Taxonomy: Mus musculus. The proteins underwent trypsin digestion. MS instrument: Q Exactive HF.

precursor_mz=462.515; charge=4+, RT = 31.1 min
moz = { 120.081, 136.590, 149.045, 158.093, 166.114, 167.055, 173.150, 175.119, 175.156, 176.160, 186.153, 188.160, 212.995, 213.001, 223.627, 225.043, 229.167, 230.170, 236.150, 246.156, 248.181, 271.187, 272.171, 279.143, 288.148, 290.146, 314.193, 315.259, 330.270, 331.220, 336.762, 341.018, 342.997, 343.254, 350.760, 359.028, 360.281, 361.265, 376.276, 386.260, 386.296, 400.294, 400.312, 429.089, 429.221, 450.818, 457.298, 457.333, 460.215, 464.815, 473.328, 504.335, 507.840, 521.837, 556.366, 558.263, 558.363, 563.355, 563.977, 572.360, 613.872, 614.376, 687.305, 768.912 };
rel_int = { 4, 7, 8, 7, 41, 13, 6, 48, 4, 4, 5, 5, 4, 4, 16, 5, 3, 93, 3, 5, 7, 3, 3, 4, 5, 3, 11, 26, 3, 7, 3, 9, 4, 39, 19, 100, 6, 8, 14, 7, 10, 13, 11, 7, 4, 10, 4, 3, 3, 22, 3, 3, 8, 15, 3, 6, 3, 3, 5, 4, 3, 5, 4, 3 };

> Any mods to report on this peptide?
Yes, report a TMT 6/10/11-plex tag on the N-terminus, a TMT 6/10/11-plex tag on K2 and deamidation on N9.

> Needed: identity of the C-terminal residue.
That is arginine (R).

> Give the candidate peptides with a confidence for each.
[TMT6plex]-IK[TMT6plex]VENTEEN[Deamidated]RR [99%]

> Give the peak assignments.
y1-NH3 = 158.093, y2^2 = 166.114, y1 = 175.119, y3^2 = 223.627, tag ion = 230.170, y4-H2O^2 = 279.143, y4^2 = 288.148, y2-NH3 = 314.193, a1 = 315.259, y2 = 331.220, b1 = 343.254, b2^2 = 350.760, b3^2 = 400.294, y3-NH3 = 429.221, int(K[TMT6plex]V) = 457.333, y7^2 = 460.215, b4^2 = 464.815, b5^2 = 521.837, y4-NH3 = 558.263, b6-H2O^2 = 563.355, b6^2 = 572.360, y5-NH3 = 687.305

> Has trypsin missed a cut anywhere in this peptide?
Number missed: 2, directly after K2 and R10.